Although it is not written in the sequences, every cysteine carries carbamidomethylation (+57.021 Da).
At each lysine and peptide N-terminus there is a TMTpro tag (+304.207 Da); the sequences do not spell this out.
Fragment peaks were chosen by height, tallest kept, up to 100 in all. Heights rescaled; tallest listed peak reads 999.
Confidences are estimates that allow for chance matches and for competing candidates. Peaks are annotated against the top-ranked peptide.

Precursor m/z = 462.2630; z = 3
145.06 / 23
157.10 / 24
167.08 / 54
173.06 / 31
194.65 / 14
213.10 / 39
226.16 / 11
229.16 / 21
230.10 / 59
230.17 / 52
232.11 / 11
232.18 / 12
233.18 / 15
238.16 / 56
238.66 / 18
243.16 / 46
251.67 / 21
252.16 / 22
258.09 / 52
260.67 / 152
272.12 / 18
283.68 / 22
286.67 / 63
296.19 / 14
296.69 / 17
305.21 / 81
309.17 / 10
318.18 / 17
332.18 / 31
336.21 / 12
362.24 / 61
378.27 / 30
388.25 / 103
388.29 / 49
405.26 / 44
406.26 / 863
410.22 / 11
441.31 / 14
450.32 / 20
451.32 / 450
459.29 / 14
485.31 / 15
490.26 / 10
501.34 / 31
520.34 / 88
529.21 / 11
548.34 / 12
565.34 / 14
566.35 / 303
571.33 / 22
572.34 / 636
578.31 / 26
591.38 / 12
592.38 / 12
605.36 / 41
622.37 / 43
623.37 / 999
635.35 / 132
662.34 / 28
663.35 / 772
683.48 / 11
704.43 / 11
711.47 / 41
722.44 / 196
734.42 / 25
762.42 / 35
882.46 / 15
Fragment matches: 451.32 -> y1, 226.16 -> y1²⁺, 566.35 -> y2, 283.68 -> y2²⁺, 623.37 -> y3, 722.44 -> y4, 882.46 -> y5, 490.26 -> y6²⁺, 406.26 -> b1, 663.35 -> b3, 762.42 -> b4, 548.34 -> y2-H2O, 605.36 -> y3-H2O, 704.43 -> y4-H2O, 485.31 -> b2-H2O, 378.27 -> a1, 635.35 -> a3, 734.42 -> a4, 145.06 -> int GD-CO, 157.10 -> int VG, 173.06 -> int GD, 230.10 -> int PC-CO, 258.09 -> int PC, 272.12 -> int VGD, 529.21 -> int PCVGD, 305.21 -> cleaved tag
Call: TPCVGDK 99%
Monoisotopic mass: 1383.7677 Da
Mass error: -0.4 ppm
Bond coverage: 6 of 6
Protein: Aggrecan core protein (Acan, Q61282)
Residues: 552-558
Order not shown by the fragments: none

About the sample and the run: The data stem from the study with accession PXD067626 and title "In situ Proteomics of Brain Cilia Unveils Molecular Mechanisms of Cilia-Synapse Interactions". The sample is from Mus musculus. Experimental condition: extract: streptavidin-enriched biotinylated proteins; fraction: fraction 5. The proteins had been digested by trypsin. MS/MS fragmentation: HCD.